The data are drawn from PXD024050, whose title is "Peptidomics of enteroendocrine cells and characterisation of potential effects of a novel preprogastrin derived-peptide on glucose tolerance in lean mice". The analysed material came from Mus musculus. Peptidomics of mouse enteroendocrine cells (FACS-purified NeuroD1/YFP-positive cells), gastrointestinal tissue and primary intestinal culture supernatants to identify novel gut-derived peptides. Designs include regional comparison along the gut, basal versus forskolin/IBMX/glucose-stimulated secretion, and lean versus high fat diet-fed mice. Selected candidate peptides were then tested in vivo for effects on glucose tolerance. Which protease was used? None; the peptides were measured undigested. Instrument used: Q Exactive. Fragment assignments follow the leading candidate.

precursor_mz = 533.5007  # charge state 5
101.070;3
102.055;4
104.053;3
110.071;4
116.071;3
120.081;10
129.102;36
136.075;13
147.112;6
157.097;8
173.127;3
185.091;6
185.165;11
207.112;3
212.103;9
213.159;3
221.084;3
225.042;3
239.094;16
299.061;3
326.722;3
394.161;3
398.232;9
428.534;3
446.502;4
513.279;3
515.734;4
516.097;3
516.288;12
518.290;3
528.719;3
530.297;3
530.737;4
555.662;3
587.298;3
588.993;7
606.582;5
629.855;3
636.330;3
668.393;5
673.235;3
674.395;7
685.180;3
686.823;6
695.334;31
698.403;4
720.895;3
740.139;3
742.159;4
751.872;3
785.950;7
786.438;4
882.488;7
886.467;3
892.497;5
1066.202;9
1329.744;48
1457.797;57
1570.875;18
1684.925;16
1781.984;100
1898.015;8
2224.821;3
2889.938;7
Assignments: 101.070 = imm. Q; 102.055 = imm. E; 129.102 = y1-H2O; 147.112 = y1; 157.097 = a2; 185.091 = b2; 212.103 = int PN; 629.855 = y10^2; 668.393 = b6; 720.895 = y12-NH3^2; 785.950 = y13^2; 882.488 = b8; 1329.744 = y11; 1457.797 = y12; 1570.875 = y13; 1684.925 = y14; 1781.984 = y15
Leading candidate: SPLKLEVDPNIQAVRTQEKEQIK
Conf.: 90%
Monoisotopic mass: 2662.4654 Da | Share of listed intensity explained: 57% | Backbone bonds with an ion: 9 of 22 | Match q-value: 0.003 | Protein: Keratin, type II cytoskeletal 8 (Krt8, P11679) | Protein positions: 80-102 | Species: Mus musculus | Residues whose order the peaks leave open: S1-P2, L3-E6, V7-D8, V14-I22